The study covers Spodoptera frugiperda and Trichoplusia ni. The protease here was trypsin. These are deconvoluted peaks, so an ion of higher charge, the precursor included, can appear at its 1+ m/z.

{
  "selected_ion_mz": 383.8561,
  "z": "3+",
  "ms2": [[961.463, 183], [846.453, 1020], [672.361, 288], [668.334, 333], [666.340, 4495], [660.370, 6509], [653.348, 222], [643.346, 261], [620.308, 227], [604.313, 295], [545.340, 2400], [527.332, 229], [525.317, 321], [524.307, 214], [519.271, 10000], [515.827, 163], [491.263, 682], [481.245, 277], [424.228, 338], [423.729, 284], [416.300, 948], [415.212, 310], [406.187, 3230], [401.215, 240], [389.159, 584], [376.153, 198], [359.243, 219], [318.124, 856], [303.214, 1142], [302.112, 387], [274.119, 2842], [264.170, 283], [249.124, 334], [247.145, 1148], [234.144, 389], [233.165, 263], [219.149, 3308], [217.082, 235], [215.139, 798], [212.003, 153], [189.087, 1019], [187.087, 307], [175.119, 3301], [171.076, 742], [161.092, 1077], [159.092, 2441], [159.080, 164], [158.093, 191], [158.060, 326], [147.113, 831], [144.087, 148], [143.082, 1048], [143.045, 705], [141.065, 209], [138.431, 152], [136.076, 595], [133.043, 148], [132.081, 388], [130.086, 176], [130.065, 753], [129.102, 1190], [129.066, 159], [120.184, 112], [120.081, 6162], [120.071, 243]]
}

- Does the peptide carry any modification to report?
  The answer is no.

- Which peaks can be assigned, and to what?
  158.093 = y1-NH3, 159.092 = imm. W, 161.092 = a2, 171.076 = b2-H2O, 175.119 = y1, 189.087 = b2, 264.170 = y4-H2O^2+, 303.214 = y2, 415.212 = y6-NH3^2+, 416.300 = y3, 423.729 = y6^2+, 481.245 = y7^2+, 527.332 = y4-H2O, 545.340 = y4, 643.346 = y5-NH3, 660.370 = y5, 846.453 = y6, 961.463 = y7

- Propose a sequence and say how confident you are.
  1) STDWDEIKR, probability 0.99

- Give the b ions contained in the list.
  b2.

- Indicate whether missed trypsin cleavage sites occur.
  Missed cleavage count: 1; located after K8.

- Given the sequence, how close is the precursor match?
  Referenced to the computed m/z of 383.8560, the error is +0.2 ppm.

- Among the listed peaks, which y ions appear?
  y1, y2, y3, y4, y5, y6 and y7.